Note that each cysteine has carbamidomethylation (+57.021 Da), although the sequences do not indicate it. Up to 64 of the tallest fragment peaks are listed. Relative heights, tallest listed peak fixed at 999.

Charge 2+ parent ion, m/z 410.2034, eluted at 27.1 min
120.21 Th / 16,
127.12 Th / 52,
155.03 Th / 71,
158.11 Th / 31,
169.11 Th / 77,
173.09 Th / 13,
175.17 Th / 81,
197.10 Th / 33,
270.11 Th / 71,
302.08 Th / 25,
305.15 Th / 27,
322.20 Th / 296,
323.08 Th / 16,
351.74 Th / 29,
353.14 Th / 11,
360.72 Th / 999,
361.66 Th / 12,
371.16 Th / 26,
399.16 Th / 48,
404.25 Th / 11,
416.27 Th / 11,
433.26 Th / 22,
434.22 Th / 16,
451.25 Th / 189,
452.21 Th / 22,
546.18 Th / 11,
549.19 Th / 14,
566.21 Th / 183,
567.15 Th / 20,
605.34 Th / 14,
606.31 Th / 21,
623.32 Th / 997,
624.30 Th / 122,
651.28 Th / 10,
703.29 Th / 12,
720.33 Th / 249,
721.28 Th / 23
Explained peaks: 175.17 is y1 | 322.20 is y2 | 451.25 is y3 | 566.21 is y4 | 623.32 is y5 | 720.33 is y6 | 360.72 is y6(2+) | 197.10 is b2 | 158.11 is y1-NH3 | 305.15 is y2-NH3 | 433.26 is y3-H2O | 606.31 is y5-NH3 | 351.74 is y6-H2O(2+) | 169.11 is a2 | 452.21 is y3 iso1 | 567.15 is y4 iso1 | 624.30 is y5 iso1 | 721.28 is y6 iso1
Assignment: VPGDEFR - secure, 99%
Mods: none
Chemical formula: C36H54N10O12
Monoisotopic mass: 818.3923 Da
Mass error: -0.0 ppm
Intensity explained: 88%
Bond coverage: 6 of 6
Measured neutral mass: 818.392 Da
Residues the ladder does not order: none

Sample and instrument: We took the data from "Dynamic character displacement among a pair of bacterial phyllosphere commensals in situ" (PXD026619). The study covers Rhizobium sp. Leaf68 and Sphingomonas sp. Leaf257. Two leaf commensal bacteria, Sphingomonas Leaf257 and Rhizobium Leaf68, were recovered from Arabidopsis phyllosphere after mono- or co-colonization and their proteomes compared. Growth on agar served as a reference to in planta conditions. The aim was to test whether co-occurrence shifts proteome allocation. Digest: trypsin. These are HCD spectra acquired on Orbitrap Fusion. Fragment tolerance: 0.5 m/z.